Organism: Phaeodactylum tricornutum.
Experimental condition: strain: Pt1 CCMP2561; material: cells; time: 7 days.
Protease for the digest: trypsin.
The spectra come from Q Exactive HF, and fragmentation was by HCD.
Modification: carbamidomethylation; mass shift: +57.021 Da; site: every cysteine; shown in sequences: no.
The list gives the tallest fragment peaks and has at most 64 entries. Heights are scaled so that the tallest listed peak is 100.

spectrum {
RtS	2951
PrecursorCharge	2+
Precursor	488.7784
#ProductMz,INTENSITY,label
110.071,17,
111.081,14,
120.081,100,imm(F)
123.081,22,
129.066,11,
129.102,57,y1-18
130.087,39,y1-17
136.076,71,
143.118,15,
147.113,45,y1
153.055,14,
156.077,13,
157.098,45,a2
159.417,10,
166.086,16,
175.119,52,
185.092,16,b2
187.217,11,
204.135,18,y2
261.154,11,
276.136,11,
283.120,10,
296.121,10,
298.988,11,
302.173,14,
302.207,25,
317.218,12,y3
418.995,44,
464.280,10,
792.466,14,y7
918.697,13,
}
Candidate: SPSIQFLGK
ID confidence: 0.99
Modifications: none | Molecular formula: C45H73N11O13 | Monoisotopic mass: 975.5389 Da | Share of listed intensity explained: 45% | Bond coverage: 4 of 8 | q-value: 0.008 | Observed mass: 975.542 Da